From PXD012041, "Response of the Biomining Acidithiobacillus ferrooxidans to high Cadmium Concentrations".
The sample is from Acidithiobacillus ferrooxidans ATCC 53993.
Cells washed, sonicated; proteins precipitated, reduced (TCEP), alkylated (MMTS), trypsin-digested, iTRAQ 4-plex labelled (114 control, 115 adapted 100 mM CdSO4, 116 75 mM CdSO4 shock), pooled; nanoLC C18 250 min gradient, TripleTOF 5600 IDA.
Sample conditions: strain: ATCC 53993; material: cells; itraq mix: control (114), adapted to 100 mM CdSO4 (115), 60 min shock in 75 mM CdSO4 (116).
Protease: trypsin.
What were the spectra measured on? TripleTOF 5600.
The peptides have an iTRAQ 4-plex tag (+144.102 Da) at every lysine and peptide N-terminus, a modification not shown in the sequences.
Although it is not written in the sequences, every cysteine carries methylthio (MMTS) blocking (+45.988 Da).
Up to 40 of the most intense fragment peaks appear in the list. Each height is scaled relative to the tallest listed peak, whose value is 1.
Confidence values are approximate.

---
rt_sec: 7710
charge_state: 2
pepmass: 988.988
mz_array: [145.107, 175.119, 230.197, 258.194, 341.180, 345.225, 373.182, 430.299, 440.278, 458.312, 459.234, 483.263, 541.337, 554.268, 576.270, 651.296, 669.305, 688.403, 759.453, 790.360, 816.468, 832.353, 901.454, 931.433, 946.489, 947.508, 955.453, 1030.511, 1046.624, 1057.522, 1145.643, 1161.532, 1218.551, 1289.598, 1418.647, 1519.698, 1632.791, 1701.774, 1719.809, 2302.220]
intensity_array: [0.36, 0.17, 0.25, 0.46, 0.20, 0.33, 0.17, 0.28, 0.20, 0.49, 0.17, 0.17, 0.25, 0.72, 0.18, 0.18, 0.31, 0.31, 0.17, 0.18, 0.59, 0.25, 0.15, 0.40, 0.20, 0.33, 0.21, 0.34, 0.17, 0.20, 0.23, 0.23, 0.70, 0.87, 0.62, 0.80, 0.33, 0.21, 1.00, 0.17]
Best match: ISLTEAGMVVYDYSER - 0.99
Chemical formula: C84[13C]3H137N20[15N]O29S
Calculated monoisotopic mass: 1975.9683 Da
Explained intensity: 75%
Backbone bonds with an ion: 12 of 15
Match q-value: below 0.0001
Protein: LysR family transcriptional regulator (DN052_09010, A0A2W1KMQ3)
Residues: 55-70
Species: Acidithiobacillus ferrooxidans
Order not shown by the fragments: Y11-D12, Y13-E15
Ions assigned:
- y15, 1719.809
- y11, 1289.598
- y13, 1519.698
- y4, 554.268
- y10, 1218.551
- y12, 1418.647
- b7, 816.468
- b3, 458.312
- b1, 258.194
- y7, 931.433
- y8, 1030.511
- b8, 947.508
- b2, 345.225
- y14, 1632.791
- b5, 688.403
- a1, 230.197
- b4-H2O, 541.337
- y6, 832.353
- y9, 1161.532
- b10, 1145.643
- y15-H2O, 1701.774
- y3-H2O, 373.182
- b6, 759.453
- y1, 175.119